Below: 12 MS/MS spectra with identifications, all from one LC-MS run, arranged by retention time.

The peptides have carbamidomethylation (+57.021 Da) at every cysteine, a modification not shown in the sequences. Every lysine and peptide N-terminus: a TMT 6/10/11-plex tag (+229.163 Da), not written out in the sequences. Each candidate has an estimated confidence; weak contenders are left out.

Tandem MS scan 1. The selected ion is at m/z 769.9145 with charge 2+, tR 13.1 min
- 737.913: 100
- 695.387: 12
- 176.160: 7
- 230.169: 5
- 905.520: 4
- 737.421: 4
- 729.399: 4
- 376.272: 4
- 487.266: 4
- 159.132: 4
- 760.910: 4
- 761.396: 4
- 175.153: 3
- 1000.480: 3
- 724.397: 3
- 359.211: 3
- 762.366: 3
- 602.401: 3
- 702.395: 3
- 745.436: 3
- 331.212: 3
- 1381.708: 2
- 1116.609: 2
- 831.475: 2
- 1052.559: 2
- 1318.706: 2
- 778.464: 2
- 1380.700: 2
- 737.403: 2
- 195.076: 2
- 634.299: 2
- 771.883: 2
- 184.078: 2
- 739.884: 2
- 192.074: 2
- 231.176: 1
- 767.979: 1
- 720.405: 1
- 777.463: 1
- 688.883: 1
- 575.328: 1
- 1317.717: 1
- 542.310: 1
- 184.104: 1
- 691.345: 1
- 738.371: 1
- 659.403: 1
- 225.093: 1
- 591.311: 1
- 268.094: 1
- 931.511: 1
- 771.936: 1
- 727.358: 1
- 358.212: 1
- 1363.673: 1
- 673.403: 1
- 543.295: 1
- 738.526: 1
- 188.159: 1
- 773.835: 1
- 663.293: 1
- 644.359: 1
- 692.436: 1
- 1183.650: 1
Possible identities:
  EQM(+15.99)QSSQVK (90%)
Chemical formula: C58[13C]8H113N15[15N]2O22S | Precursor error: -2.0 ppm
Annotated peaks:
| m/z | ion |
|---|---|
| 376.272 | y1 |
| 777.463 | y5 |
| 905.520 | y6 |
| 1052.559 | y7 |
| 359.211 | b1 |
| 487.266 | b2 |
| 634.299 | b3 |
| 762.366 | b4 |
| 673.403 | y4-NH3 |
| 1116.609 | y8-CH4SO |
| 1000.480 | b7-CH4SO |
| 331.212 | a1 |
| 737.913 | precursor-CH4SO++ |
| 760.910 | precursor-H2O++ |
| 761.396 | precursor-NH3++ |
| 230.169 | intact tag |

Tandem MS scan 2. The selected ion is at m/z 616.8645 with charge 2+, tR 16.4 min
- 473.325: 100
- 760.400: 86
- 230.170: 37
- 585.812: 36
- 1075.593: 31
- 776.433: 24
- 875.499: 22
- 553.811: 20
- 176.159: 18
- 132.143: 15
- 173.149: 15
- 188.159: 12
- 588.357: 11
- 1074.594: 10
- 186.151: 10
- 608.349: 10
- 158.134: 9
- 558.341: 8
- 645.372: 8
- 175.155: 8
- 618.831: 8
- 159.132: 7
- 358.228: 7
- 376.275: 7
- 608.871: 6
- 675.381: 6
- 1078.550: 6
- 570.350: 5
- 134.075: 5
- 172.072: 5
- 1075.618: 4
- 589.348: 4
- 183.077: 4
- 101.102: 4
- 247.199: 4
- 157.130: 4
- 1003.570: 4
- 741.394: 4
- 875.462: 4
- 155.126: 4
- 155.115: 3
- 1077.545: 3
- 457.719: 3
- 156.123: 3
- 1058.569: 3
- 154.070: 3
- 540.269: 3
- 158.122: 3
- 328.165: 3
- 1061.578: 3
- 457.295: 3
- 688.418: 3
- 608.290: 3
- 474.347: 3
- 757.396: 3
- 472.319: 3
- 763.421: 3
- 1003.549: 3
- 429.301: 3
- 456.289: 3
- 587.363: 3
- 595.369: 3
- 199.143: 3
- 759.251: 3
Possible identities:
  QVTSDPK (99%)
Chemical formula: C48[13C]8H95N11[15N]2O17 | Precursor error: -2.7 ppm
Annotated peaks:
| m/z | ion |
|---|---|
| 376.275 | y1 |
| 473.325 | y2 |
| 588.357 | y3 |
| 675.381 | y4 |
| 776.433 | y5 |
| 875.499 | y6 |
| 358.228 | b1 |
| 457.295 | b2 |
| 558.341 | b3 |
| 645.372 | b4 |
| 760.400 | b5 |
| 570.350 | y3-H2O |
| 429.301 | a2 |
| 608.349 | precursor-NH3++ |
| 230.170 | intact tag |

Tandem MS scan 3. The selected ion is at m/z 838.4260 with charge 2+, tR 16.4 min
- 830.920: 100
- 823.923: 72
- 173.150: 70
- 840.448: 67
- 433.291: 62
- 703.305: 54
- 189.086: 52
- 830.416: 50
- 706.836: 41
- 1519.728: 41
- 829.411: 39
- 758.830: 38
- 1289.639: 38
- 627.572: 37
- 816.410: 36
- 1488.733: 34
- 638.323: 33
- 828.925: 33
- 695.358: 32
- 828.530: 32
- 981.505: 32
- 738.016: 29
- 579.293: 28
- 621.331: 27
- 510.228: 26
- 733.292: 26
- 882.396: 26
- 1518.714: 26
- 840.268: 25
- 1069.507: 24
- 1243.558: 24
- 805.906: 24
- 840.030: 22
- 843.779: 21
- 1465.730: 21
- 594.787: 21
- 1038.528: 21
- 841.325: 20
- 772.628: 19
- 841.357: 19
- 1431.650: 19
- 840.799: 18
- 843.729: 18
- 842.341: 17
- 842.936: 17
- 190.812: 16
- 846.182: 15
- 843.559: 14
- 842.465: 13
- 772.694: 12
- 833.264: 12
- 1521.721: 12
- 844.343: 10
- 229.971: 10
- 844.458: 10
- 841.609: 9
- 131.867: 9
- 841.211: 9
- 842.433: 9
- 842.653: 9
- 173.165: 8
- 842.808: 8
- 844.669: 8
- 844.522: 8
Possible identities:
  ASSYGSGTESSGK (90%)
Chemical formula: C64[13C]8H116N16[15N]2O27 | Precursor error: -5.5 ppm
Annotated peaks:
| m/z | ion |
|---|---|
| 433.291 | y2 |
| 981.505 | y8 |
| 1038.528 | y9 |
| 638.323 | b4 |
| 695.358 | b5 |
| 1069.507 | b9 |
| 1243.558 | b11 |
| 829.411 | precursor-H2O++ |

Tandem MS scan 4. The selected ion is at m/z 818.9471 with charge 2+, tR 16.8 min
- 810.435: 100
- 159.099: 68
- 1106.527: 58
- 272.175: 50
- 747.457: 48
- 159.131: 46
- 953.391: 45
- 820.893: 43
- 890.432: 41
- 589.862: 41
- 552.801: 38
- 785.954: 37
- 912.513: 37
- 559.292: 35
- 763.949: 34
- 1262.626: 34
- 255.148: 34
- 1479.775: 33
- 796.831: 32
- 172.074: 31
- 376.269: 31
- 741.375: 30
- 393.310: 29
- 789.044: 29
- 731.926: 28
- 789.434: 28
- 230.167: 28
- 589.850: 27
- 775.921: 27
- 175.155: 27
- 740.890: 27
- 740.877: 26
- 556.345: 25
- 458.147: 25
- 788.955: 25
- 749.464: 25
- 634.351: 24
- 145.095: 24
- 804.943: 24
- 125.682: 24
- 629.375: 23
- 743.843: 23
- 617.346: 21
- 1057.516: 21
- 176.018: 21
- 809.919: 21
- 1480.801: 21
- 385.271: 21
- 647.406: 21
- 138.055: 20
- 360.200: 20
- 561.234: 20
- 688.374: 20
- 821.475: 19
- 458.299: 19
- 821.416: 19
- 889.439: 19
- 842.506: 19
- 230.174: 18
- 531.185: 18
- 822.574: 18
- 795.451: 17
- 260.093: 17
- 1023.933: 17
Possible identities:
  GASTAASDTNGVK (90%)
Chemical formula: C62[13C]8H119N17[15N]2O25 | Precursor error: -2.3 ppm
Annotated peaks:
| m/z | ion |
|---|---|
| 376.269 | y1 |
| 747.457 | y5 |
| 617.346 | b5 |
| 688.374 | b6 |
| 890.432 | b8 |
| 629.375 | y4-NH3 |
| 1262.626 | y11-NH3 |
| 810.435 | precursor-NH3++ |
| 230.167 | intact tag |

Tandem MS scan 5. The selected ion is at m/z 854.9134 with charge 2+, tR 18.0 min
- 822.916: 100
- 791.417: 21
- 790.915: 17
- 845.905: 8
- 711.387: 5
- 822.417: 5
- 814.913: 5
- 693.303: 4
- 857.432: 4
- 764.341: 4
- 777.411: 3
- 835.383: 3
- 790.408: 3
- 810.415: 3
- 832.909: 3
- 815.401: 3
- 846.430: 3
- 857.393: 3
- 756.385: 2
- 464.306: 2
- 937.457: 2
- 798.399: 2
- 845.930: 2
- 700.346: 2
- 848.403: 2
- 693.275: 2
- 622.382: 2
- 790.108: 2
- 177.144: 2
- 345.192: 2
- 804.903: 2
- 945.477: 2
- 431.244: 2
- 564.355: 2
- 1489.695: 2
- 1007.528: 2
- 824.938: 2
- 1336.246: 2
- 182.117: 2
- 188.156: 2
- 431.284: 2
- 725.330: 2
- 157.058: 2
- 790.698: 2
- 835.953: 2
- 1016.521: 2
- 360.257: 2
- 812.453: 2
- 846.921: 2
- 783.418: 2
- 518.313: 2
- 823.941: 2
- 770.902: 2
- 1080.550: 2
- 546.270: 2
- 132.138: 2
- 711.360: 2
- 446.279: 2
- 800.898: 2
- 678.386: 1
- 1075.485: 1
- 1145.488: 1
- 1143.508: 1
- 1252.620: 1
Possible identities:
  DNSM(+15.99)AAYM(+15.99)TSK (90%)
Chemical formula: C65[13C]8H119N15[15N]2O25S2 | Precursor error: -5.3 ppm
Annotated peaks:
| m/z | ion |
|---|---|
| 564.355 | y3 |
| 711.387 | y4 |
| 945.477 | y6 |
| 1016.521 | y7 |
| 345.192 | b1 |
| 546.270 | b3 |
| 693.303 | b4 |
| 764.341 | b5 |
| 835.383 | b6 |
| 1145.488 | b8 |
| 446.279 | y2-NH3 |
| 857.432 | y5-NH3 |
| 700.346 | b5-CH4SO |
| 431.244 | a2 |
| 822.916 | precursor-CH4SO++ |
| 845.905 | precursor-H2O++ |

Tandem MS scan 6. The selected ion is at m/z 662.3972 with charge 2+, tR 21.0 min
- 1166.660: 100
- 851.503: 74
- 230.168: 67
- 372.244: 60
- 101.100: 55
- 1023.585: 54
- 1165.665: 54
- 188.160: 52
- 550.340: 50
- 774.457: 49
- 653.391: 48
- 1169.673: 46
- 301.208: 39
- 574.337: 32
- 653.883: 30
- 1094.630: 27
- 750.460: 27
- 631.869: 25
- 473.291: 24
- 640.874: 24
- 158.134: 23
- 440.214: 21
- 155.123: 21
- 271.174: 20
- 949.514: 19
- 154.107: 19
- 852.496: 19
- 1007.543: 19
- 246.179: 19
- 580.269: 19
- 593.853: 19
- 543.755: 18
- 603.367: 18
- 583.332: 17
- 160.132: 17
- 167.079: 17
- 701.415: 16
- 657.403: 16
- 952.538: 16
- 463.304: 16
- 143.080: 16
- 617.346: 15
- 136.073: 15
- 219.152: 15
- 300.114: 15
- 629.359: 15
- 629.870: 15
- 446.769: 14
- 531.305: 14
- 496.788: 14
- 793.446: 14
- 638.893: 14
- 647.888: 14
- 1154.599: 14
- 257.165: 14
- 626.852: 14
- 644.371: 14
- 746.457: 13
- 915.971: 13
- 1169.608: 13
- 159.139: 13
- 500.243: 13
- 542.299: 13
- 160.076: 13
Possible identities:
  AATTSLSSK (99%)
Chemical formula: C51[13C]8H104N12[15N]2O19 | Precursor error: -1.0 ppm
Annotated peaks:
| m/z | ion |
|---|---|
| 463.304 | y2 |
| 550.340 | y3 |
| 750.460 | y5 |
| 851.503 | y6 |
| 952.538 | y7 |
| 1023.585 | y8 |
| 301.208 | b1 |
| 372.244 | b2 |
| 473.291 | b3 |
| 574.337 | b4 |
| 774.457 | b6 |
| 746.457 | a6 |
| 653.391 | precursor-H2O++ |
| 653.883 | precursor-NH3++ |

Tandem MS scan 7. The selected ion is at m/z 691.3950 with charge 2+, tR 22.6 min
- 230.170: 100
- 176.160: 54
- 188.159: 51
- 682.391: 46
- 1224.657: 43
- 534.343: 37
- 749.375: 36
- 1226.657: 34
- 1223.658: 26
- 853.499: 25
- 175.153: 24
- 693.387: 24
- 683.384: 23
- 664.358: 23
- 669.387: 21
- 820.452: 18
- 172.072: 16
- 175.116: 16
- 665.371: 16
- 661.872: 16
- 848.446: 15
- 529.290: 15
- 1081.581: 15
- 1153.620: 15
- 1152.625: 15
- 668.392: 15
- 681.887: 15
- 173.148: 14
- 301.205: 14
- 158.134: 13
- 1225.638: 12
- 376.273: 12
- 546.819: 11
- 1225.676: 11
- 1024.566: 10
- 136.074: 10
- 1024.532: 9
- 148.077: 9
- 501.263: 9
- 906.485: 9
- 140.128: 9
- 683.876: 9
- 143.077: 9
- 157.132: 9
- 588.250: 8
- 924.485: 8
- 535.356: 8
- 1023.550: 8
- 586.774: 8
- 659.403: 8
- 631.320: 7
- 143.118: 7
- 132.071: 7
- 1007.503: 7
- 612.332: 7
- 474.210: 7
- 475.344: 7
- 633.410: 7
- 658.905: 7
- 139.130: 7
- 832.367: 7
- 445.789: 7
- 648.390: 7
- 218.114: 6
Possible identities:
  AGGNYGVGTK (99%)
Chemical formula: C55[13C]8H102N14[15N]2O18 | Precursor error: -0.9 ppm
Annotated peaks:
| m/z | ion |
|---|---|
| 376.273 | y1 |
| 534.343 | y3 |
| 633.410 | y4 |
| 853.499 | y6 |
| 1024.566 | y8 |
| 1081.581 | y9 |
| 301.205 | b1 |
| 529.290 | b4 |
| 749.375 | b6 |
| 848.446 | b7 |
| 820.452 | a7 |
| 682.391 | precursor-H2O++ |
| 136.074 | Y immonium |
| 230.170 | intact tag |

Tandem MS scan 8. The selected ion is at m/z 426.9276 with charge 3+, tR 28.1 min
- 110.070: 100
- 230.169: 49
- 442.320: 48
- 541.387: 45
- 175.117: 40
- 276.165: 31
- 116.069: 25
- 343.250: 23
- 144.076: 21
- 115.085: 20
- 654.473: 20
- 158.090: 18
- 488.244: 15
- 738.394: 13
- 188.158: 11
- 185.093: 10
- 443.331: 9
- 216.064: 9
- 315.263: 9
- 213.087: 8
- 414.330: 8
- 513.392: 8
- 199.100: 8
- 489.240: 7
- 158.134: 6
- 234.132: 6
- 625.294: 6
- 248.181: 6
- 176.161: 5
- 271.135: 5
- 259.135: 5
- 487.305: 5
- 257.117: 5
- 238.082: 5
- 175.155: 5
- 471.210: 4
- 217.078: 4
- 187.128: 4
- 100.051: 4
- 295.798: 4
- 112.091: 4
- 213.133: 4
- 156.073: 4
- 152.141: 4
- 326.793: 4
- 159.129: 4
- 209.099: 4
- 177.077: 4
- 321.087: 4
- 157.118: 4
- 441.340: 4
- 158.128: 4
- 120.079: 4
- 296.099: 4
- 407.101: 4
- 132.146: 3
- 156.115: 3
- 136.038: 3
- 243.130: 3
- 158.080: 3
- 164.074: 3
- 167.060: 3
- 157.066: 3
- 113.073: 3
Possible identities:
  LVVIHPDTR (99%)
Chemical formula: C55[13C]4H100N15[15N]O15 | Precursor error: -3.8 ppm
Annotated peaks:
| m/z | ion |
|---|---|
| 175.117 | y1 |
| 276.165 | y2 |
| 488.244 | y4 |
| 625.294 | y5 |
| 738.394 | y6 |
| 343.250 | b1 |
| 442.320 | b2 |
| 541.387 | b3 |
| 654.473 | b4 |
| 158.090 | y1-NH3 |
| 259.135 | y2-NH3 |
| 471.210 | y4-NH3 |
| 315.263 | a1 |
| 414.330 | a2 |
| 513.392 | a3 |
| 185.093 | internal PD-CO |
| 213.087 | internal PD |
| 110.070 | H immonium |
| 230.169 | intact tag |

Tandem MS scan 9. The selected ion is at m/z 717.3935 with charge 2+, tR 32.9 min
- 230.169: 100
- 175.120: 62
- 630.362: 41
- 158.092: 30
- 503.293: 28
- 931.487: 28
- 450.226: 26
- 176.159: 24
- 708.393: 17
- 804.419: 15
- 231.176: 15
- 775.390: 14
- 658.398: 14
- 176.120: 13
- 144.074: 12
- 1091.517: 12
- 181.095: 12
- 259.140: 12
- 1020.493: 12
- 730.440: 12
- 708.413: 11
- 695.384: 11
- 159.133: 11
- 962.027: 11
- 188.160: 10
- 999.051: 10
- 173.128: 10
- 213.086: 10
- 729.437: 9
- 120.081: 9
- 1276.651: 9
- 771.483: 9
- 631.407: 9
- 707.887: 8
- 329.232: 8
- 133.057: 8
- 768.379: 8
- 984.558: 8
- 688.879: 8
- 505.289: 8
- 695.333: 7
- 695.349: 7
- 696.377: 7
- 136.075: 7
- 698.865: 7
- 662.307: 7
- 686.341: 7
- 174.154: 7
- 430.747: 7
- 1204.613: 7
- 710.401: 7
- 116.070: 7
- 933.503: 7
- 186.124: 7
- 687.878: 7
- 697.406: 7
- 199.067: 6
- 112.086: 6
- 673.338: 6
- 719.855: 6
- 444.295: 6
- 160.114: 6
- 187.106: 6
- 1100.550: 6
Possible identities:
  LATDVSDNLTR (99%)
Chemical formula: C57[13C]4H105N16[15N]O22 | Precursor error: -0.0 ppm
Annotated peaks:
| m/z | ion |
|---|---|
| 175.120 | y1 |
| 503.293 | y4 |
| 804.419 | y7 |
| 1020.493 | y9 |
| 1091.517 | y10 |
| 630.362 | b4 |
| 729.437 | b5 |
| 931.487 | b7 |
| 158.092 | y1-NH3 |
| 259.140 | y2-NH3 |
| 708.393 | precursor-H2O++ |
| 112.086 | R-NH3 immonium |
| 230.169 | intact tag |

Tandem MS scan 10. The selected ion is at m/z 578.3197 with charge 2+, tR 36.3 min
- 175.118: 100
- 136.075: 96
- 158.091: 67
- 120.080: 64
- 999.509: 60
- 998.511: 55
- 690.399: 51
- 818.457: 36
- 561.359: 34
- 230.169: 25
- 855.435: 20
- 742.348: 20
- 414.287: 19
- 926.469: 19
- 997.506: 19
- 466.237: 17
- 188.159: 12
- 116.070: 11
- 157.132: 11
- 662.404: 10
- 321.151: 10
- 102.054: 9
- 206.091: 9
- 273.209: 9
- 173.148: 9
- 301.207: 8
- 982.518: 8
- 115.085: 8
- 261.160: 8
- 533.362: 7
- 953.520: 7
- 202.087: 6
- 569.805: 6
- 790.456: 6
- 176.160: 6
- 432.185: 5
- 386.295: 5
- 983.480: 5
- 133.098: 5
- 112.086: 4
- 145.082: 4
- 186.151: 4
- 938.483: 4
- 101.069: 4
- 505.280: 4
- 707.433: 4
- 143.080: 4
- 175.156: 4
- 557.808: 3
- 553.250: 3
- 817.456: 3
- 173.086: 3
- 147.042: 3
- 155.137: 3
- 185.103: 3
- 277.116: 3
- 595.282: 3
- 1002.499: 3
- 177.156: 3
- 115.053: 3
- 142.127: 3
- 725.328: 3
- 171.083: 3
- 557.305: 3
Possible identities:
  ALFEQYR (99%)
Chemical formula: C51[13C]4H83N12[15N]O14 | Precursor error: -3.3 ppm
Annotated peaks:
| m/z | ion |
|---|---|
| 175.118 | y1 |
| 466.237 | y3 |
| 595.282 | y4 |
| 742.348 | y5 |
| 855.435 | y6 |
| 301.207 | b1 |
| 414.287 | b2 |
| 561.359 | b3 |
| 690.399 | b4 |
| 818.457 | b5 |
| 158.091 | y1-NH3 |
| 321.151 | y2-NH3 |
| 725.328 | y5-NH3 |
| 273.209 | a1 |
| 386.295 | a2 |
| 533.362 | a3 |
| 662.404 | a4 |
| 569.805 | precursor-NH3++ |
| 261.160 | internal LF |
| 277.116 | internal FE |
| 101.069 | Q immonium |
| 102.054 | E immonium |
| 112.086 | R-NH3 immonium |
| 120.080 | F immonium |
| 136.075 | Y immonium |
| 230.169 | intact tag |

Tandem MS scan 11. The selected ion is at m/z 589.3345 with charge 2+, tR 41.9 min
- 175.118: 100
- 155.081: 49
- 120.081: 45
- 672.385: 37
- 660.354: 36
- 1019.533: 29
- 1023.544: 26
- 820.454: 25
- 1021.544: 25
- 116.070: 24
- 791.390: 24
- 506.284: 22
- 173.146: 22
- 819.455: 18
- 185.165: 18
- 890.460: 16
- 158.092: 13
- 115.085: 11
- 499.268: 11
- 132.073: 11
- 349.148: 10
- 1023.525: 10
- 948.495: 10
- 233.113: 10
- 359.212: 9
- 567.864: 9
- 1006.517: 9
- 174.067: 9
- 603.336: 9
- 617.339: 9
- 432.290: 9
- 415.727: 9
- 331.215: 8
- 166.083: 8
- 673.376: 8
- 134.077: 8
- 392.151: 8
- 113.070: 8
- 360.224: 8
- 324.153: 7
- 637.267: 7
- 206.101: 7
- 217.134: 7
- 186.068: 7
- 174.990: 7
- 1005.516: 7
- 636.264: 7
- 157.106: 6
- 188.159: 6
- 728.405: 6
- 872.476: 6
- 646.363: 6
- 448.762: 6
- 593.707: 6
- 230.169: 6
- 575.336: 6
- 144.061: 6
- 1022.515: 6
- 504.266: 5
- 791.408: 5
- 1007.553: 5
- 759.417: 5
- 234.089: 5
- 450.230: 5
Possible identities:
  EFPGMVLR (99%)
Chemical formula: C51[13C]4H89N12[15N]O13S | Precursor error: +1.4 ppm
Annotated peaks:
| m/z | ion |
|---|---|
| 175.118 | y1 |
| 575.336 | y5 |
| 672.385 | y6 |
| 819.455 | y7 |
| 359.212 | b1 |
| 506.284 | b2 |
| 603.336 | b3 |
| 660.354 | b4 |
| 791.390 | b5 |
| 890.460 | b6 |
| 158.092 | y1-NH3 |
| 331.215 | a1 |
| 120.081 | F immonium |
| 230.169 | intact tag |

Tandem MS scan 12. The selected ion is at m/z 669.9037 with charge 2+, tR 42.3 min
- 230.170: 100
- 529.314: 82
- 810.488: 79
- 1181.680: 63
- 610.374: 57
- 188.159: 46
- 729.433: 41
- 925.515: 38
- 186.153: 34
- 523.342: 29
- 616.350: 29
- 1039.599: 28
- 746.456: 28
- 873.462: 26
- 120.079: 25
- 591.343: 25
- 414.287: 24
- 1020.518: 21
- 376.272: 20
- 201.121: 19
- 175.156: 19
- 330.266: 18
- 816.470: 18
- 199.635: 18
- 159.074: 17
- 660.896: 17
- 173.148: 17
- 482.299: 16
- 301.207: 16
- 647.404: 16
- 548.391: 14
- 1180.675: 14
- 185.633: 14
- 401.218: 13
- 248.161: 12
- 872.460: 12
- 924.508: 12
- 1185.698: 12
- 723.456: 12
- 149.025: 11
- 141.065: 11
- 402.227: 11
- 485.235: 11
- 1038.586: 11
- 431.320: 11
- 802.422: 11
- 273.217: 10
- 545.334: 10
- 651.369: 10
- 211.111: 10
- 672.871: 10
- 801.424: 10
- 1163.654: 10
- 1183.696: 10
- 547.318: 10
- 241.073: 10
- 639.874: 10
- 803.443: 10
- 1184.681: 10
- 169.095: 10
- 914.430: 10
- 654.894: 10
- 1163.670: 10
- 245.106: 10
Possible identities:
  ALDSISFK (99%)
Chemical formula: C56[13C]8H105N11[15N]2O17 | Precursor error: -2.4 ppm
Annotated peaks:
| m/z | ion |
|---|---|
| 376.272 | y1 |
| 523.342 | y2 |
| 610.374 | y3 |
| 723.456 | y4 |
| 810.488 | y5 |
| 925.515 | y6 |
| 1038.586 | y7 |
| 301.207 | b1 |
| 414.287 | b2 |
| 529.314 | b3 |
| 616.350 | b4 |
| 729.433 | b5 |
| 816.470 | b6 |
| 273.217 | a1 |
| 660.896 | precursor-H2O++ |
| 120.079 | F immonium |
| 230.170 | intact tag |

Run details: Enzymatic digestion was performed using trypsin.